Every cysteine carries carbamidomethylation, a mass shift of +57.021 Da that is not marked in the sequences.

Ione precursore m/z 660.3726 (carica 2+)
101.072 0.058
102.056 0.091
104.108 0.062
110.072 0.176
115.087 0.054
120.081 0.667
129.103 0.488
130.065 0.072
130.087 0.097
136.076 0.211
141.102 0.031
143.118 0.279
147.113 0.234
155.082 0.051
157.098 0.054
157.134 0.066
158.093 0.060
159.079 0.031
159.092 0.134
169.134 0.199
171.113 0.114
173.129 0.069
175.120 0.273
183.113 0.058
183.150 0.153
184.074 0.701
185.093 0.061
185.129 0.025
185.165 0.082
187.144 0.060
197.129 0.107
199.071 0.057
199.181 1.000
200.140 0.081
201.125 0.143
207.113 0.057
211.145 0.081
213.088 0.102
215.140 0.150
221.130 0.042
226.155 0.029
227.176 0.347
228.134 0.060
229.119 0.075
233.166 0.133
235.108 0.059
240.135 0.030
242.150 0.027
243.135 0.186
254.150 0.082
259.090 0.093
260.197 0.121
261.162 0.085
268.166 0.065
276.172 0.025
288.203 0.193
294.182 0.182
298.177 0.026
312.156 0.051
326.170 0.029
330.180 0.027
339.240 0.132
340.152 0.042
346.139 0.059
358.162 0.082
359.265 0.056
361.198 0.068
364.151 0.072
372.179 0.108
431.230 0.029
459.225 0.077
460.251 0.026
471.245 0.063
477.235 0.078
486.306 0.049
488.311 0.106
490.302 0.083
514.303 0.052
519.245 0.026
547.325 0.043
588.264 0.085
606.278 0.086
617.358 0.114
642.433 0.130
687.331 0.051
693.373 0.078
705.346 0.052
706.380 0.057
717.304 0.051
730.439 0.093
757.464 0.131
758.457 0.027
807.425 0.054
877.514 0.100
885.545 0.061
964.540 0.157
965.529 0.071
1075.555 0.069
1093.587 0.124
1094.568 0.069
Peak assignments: y1 +K (147.11), y2 +I (260.20), y3 +V (359.27), y4 +E (488.31), y5 +E (617.36), y6 +L (730.44), y7 +F (877.51), y8 +S (964.54), y9 +E (1093.59), b2 +LL (227.18), y1-18 (129.10), y1-17 (130.09), y9-18 (1075.56), a2 (199.18), internal-EEV-18 (340.15), internal-ESF-18 (346.14), internal-EEV (358.16), internal-ESF (364.15), internal-LEE (372.18), internal-LEEV (471.25), internal-LESF (477.24), internal-FLEE (519.25), imm. E (102.06), imm. F (120.08)
Rank 1: LLESFLEEVIK (prob. 0.99)
Modified residues: none; Formula: C62H102N12O19; Intensity explained: 39%; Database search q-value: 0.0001; Taxon: Neurospora crassa; Measured neutral mass: 1318.731 Da

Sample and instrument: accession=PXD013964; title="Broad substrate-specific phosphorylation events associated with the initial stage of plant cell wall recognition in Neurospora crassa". The origin of the sample is Neurospora crassa. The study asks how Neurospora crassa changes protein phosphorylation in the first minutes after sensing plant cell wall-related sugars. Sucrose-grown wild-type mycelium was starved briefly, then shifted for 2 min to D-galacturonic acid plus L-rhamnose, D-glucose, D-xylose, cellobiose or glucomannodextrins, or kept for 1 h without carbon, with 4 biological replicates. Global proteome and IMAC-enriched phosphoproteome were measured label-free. Conditions of this sample: strain: FGSC 2489; genotype: wild type; medium: Vogel's salts, pre-grown on 2% sucrose; treatment: D-xylose; dose: 2 mM; time: 2 minute. The protease used was trypsin. The instrument used was Q Exactive.